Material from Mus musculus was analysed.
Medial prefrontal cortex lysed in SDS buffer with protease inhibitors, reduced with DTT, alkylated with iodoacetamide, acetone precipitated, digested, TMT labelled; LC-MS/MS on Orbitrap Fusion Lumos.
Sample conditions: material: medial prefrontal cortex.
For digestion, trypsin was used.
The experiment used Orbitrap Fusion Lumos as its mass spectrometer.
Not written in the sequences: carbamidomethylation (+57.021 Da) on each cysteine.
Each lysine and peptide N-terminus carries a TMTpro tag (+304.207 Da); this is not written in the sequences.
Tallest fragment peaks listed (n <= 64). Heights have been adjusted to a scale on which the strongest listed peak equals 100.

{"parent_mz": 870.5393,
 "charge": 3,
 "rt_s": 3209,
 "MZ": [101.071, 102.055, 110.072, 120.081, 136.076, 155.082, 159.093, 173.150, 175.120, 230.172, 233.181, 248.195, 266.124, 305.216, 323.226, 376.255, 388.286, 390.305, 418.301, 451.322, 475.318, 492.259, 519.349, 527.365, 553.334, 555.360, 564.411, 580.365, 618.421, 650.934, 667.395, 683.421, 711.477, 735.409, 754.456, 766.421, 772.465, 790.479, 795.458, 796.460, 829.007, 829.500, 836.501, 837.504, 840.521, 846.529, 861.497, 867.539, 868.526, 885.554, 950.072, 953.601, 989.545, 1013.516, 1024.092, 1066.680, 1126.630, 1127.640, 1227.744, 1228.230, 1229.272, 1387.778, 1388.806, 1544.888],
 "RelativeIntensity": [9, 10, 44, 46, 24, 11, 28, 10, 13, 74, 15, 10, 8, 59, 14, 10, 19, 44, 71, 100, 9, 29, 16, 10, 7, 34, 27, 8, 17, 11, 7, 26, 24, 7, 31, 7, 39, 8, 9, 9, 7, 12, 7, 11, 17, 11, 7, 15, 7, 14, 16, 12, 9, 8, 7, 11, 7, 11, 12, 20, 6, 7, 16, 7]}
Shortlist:
1. IHQALKEDILEFIK, 0.99
PTMs: only the fixed ones
Monoisotopic mass: 2608.5774 Da
Intensity explained: 56%
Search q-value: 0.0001
Protein match: Cullin-5 (Cul5, Q9D5V5)
Species: Mus musculus
Measured neutral mass: 2608.596 Da
Order taken from the database: K6-D8
Annotated peaks:
- 451.322: y1+
- 564.411: y2+
- 711.477: y3+
- 840.521: y4+
- 953.601: y5+
- 1066.680: y6+
- 418.301: b1+
- 555.360: b2+
- 683.421: b3+
- 754.456: b4+
- 867.539: b5+
- 772.465: b8++
- 829.007: b9++
- 885.554: b10++
- 950.072: b11++
- 390.305: a1+
- 527.365: a2+
- 266.124: internal-HQ
- 101.071: immonium Q
- 102.055: immonium E
- 110.072: immonium H
- 120.081: immonium F
- 305.216: cleaved tag